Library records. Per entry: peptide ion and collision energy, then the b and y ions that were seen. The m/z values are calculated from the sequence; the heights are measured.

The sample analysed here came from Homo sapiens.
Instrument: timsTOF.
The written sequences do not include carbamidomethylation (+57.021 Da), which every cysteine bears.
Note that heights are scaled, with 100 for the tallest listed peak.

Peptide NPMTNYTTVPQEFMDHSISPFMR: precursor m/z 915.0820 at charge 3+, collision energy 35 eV
343.1435	43	b3
444.1911	72	b4
453.2278	23	y3
487.7475	33	y8++
545.2609	29	y9++
550.2806	23	y4
558.2341	19	b5
610.7812	29	y10++
637.3126	23	y5
684.3154	38	y11++
721.2974	44	b6
750.3967	17	y6
812.8660	30	y13++
822.3451	53	b7
837.4287	26	y7
861.3923	21	y14++
910.9266	32	y15++
923.3928	23	b8
953.9086	15	b16++
961.4504	59	y16++
974.4877	17	y8
997.4246	15	b17++
1011.9742	100	y17++
1022.4612	18	b9
1053.9666	18	b18++
1089.5146	16	y9
1093.5059	22	y18++
1150.5273	42	y19++
1201.0511	64	y20++
1219.5432	10	b21++
1220.5551	20	y10
1266.5714	26	y21++
1285.0635	30	b22++
1496.6661	12	y12

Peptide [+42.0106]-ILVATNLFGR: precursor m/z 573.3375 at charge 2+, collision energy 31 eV
269.1860	39	b2
368.2544	86	b3
379.2088	28	y3
492.2929	69	y4
606.3358	53	y5
654.3821	47	b6
707.3835	60	y6
767.4662	81	b7
778.4206	100	y7
877.4890	61	y8
990.5731	21	y9

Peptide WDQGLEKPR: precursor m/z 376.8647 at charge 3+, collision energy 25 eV
272.1717	19	y2
302.1135	51	b2
400.2667	43	y3
529.3093	43	y4
642.3933	22	y5
699.4148	100	y6

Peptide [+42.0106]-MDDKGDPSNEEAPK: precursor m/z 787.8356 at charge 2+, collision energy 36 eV
315.2027	100	y3
404.1122	58	b3
444.2453	48	y4
573.2878	27	y5
687.3308	35	y6
704.2556	63	b6
871.4156	39	y8
888.3404	48	b8
986.4425	43	y9
1043.4640	40	y10
1171.5590	47	y11
1260.4685	39	b11
1331.5056	56	b12

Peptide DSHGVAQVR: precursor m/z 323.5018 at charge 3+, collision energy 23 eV
274.1874	56	y2
340.1252	58	b3
348.1590	76	b7++
397.1466	100	b4
402.2459	71	y3
473.2831	66	y4
496.2150	38	b5
567.2521	75	b6
629.3729	79	y6